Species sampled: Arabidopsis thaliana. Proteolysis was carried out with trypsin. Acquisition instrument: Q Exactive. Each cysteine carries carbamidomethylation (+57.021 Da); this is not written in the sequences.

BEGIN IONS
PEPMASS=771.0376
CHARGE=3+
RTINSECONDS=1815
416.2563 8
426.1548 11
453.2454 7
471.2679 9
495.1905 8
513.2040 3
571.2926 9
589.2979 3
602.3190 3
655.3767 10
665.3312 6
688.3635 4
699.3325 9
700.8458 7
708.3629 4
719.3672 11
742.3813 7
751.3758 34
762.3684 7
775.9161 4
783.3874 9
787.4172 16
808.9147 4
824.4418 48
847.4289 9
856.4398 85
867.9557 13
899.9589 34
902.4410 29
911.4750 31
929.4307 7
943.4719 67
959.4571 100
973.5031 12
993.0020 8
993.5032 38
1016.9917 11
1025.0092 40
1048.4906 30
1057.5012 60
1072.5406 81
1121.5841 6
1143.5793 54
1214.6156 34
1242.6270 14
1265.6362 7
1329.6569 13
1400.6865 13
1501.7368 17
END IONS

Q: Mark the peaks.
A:
y6 708.3629
y9 +PHD 1057.5012
y11 +GK 1242.6270
y12 +S 1329.6569
y12²⁺ 665.3312
y13 +A 1400.6865
y13²⁺ 700.8458
y14 +T 1501.7368
y14²⁺ 751.3758
y16²⁺ +PL 856.4398
y17²⁺ +S 899.9589
y18²⁺ +S 943.4719
y19²⁺ +Y 1025.0092
b4 513.2040
y9-CH4SO 993.5032
y16-CH4SO²⁺ 824.4418
y16-H2O²⁺ 847.4289
y17-CH4SO²⁺ 867.9557
y18-CH4SO²⁺ 911.4750
y19-CH4SO²⁺ 993.0020
b4-H2O 495.1905

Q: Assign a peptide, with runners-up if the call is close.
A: DFYSSPLTASGKPHDETM[+15.9949]LAK (confident, 99%)